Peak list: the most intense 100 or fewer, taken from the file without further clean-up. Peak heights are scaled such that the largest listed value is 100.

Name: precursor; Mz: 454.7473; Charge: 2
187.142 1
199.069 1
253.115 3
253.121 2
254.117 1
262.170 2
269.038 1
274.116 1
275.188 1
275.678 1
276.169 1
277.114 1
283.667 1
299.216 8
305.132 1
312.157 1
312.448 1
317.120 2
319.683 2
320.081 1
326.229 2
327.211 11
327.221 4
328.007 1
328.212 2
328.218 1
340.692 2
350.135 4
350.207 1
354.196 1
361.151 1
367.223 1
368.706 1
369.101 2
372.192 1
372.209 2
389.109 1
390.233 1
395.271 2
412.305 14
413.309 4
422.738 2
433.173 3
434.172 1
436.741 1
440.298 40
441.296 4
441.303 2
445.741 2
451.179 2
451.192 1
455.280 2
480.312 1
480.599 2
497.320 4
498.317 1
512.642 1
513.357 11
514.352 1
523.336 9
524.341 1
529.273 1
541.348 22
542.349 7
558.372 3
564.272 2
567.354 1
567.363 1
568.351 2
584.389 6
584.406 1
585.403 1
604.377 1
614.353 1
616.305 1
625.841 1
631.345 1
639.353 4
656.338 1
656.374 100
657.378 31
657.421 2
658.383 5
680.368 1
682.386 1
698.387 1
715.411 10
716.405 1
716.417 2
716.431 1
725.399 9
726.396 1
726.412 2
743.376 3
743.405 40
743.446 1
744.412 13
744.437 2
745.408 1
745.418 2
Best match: RGIITDSF
Posterior probability: 98%
Also possible: none found
Mods: none
Mass error: +4.1 ppm
Matched intensity: 75%
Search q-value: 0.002
Organism: Mus musculus
Observed mass: 907.480 Da
Order taken from the database: R1-I3
Fragment annotation: y2 = 253.121 | b5-18^2 = 262.170 | a3 = 299.216 | b6-18^2 = 319.683 | b3 = 327.211 | b3+i = 328.212 | y3-18 = 350.135 | b7^2 = 372.209 | a4 = 412.305 | a4+i = 413.309 | b4 = 440.298 | b4+i = 441.303 | parent-18^2 = 445.741 | y4-18 = 451.179 | b5-18 = 523.336 | b5-18+i = 524.341 | b5 = 541.348 | b5+i = 542.349 | y5-18 = 564.272 | b6-17 = 639.353 | b6 = 656.374 | b6+i = 657.378 | b6+2i = 658.383 | a7 = 715.411 | a7+i = 716.417 | b7-18 = 725.399 | b7-18+i = 726.396 | b7 = 743.405 | b7+i = 744.412 | b7+2i = 745.418

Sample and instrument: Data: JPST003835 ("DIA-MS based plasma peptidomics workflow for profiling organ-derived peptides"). The material is from Mus musculus. Sample conditions: material: plasma; extract: endogenous peptide extract. Undigested sample; no protease applied. What were the spectra measured on? timsTOF HT.